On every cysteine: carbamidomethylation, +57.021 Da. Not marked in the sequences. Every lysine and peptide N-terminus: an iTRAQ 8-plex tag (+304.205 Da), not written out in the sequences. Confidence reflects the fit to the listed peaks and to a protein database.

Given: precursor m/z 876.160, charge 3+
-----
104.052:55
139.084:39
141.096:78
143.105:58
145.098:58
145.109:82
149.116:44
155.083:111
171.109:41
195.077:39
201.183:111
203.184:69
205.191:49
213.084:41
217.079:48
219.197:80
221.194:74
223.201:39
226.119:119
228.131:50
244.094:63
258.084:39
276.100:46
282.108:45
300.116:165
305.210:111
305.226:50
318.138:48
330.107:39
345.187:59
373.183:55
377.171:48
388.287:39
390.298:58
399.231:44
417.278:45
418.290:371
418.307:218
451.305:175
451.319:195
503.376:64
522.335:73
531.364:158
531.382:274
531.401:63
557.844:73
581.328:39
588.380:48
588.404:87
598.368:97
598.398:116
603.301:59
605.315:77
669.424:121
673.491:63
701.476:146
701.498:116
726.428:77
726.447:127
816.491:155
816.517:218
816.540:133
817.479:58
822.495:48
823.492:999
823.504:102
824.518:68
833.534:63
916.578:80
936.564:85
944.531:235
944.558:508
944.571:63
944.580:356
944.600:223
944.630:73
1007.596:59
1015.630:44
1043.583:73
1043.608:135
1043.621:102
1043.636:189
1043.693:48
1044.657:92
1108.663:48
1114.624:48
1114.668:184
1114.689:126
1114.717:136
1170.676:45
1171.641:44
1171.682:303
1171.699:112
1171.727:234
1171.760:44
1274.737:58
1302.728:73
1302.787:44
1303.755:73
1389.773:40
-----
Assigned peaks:
451.319 y(1) +K
598.398 y(2) +F
669.424 y(3) +A
726.447 y(4) +G
823.492 y(5) +P
936.564 y(6) +L
1108.663 y(8) +TA
418.290 b(1) +I
531.382 b(2) +I
588.404 b(3) +G
701.476 b(4) +L
816.517 b(5) +D
944.571 b(6) +Q
1043.636 b(7) +V
1114.668 b(8) +A
1171.699 b(9) +G
1302.728 b(10) +M
1389.773 b(11) +S
390.298 a(1)
673.491 a(4)
916.578 a(6)
1274.737 a(10)
226.119 internal PGA
276.100 internal GMS
104.052 immonium M
305.210 tag ion
Potential peptides:
- IIGLDQVAGMSETALPGAFK	99%
Modified residues: only the fixed ones | Chemical formula: C104[13C]14H196N28[15N]2O34S | Monoisotopic mass: 2625.4661 Da | Matched intensity: 37% | Cleavages seen: 18 of 19 | Observed mass: 2625.458 Da | Order not shown by the fragments: T13-A14

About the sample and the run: The sample material stems from Felis catus. Sample details: time: 7 days post-infection. The digestion used trypsin. Data acquired on TripleTOF 5600.